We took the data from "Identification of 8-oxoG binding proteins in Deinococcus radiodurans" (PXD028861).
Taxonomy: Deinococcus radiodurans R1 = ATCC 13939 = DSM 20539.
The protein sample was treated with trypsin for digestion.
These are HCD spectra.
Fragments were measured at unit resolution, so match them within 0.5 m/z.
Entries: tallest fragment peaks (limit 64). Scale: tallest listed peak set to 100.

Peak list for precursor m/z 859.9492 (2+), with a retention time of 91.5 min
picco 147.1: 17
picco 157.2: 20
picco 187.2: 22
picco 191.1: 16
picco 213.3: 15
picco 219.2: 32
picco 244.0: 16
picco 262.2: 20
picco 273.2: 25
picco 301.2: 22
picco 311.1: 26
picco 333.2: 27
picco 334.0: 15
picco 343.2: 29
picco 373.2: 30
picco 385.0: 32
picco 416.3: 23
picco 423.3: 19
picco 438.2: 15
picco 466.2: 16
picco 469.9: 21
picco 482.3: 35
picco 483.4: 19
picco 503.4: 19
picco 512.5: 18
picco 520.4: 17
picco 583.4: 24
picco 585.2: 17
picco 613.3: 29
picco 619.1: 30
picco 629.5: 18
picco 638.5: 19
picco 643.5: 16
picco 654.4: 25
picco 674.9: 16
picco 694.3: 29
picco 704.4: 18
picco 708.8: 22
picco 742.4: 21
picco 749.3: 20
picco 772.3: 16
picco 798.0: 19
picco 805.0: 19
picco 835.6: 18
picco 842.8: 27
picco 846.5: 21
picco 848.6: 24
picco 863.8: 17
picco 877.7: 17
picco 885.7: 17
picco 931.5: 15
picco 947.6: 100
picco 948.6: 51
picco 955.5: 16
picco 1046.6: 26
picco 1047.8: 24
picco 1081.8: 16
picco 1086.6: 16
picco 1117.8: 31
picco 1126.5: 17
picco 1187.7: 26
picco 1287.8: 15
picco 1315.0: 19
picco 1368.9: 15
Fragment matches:
m/z 416.3: y3 +LQR
m/z 846.5: y7
m/z 947.6: y8 +T
m/z 1046.6: y9 +V
m/z 1117.8: y10 +A
m/z 213.3: b2 +VL
m/z 772.3: b7
m/z 157.2: y1-H2O
m/z 438.2: b4-NH3
m/z 585.2: b5-NH3
m/z 948.6: y8 13C
Match: VLQNM(ox)AVTALMDLQR
Confidence: 90%
PTMs: oxidation on M5
Mass error: -1.0 ppm
Explained intensity: 23%
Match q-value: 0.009
Source protein: Coenzyme Q-binding protein COQ10 START domain-containing protein (DR_1590, Q9RU06)